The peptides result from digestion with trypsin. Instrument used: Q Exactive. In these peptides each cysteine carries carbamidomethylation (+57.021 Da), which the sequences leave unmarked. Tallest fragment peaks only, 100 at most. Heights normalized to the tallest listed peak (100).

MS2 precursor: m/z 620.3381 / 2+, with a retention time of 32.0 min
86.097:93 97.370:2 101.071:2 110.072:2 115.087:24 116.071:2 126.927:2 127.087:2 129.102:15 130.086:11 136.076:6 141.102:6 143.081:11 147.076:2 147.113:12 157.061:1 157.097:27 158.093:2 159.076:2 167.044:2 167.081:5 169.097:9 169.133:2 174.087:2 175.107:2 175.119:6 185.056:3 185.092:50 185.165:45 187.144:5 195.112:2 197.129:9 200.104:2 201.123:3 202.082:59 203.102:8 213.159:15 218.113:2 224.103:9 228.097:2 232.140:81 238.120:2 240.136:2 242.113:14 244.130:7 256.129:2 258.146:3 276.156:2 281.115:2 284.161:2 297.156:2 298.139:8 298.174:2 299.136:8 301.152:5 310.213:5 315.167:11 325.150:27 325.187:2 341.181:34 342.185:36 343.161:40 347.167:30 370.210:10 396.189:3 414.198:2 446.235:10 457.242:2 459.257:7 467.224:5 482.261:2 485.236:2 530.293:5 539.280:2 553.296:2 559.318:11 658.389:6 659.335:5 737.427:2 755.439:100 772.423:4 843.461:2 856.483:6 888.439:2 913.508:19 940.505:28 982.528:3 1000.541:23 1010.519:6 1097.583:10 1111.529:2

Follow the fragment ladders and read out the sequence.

Precursor m/z = 620.3381, charge = 2+, neutral mass = 1238.662 Da.

Start at 19.018 (water plus a proton) and follow the y series from the C-terminus:
y1 175.119: +156.101 = R
y2 232.140: +57.021 = G
y3 347.167: +115.027 = possibly D
y4 446.235: +99.068 = V
y5 559.318: +113.083 = L/I
y6 658.389: +99.071 = V
y7 755.439: +97.050 = P
y8 856.483: +101.044 = T
y9 913.508: +57.025 = G
y10 1000.541: +87.033 = S
y11 1097.583: +97.042 = P
Between the last y ion and the whole peptide (MH+): 142.09 = possibly A + A

From the N-terminus, the b series, with one proton (1.007) as its origin:
b2 143.081: +142.074 = possibly A + A
b3 240.136: +97.055 = P
b? 485.236: +245.100 = maybe M + N; order not shown

What the steps support is (142.074 Da)PSGTPVLV(115.027 Da)GR; they leave the rest open. L is written for L/I.

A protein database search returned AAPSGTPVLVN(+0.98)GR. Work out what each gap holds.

142.074: AA, 142.074 by calculation
115.027: N(+0.98), 115.027 by calculation
Peptide mass: 1238.662 Da (calculated).

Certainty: 99%
Peak assignments:
175.119	y1
232.140	y2
347.167	y3
446.235	y4
559.318	y5
658.389	y6
755.439	y7
856.483	y8
913.508	y9
1000.541	y10
1097.583	y11
143.081	b2
240.136	b3
485.236	b6
158.093	y1-17
982.528	y10-18
467.224	b6-18
115.087	a2
457.242	a6
141.102	internal AP-28
157.097	internal PS-28
159.076	internal GT
167.081	internal PS-18
169.097	internal AP
169.133	internal PV-28
185.092	internal PS
185.165	internal VL-28
197.129	internal PV
213.159	internal VL
224.103	internal PSG-18
238.120	internal APS-18
242.113	internal PSG
256.129	internal APS
298.174	internal TPV
310.213	internal PVL
343.161	internal PSGT
539.280	internal PSGTPV
86.097	immonium L/I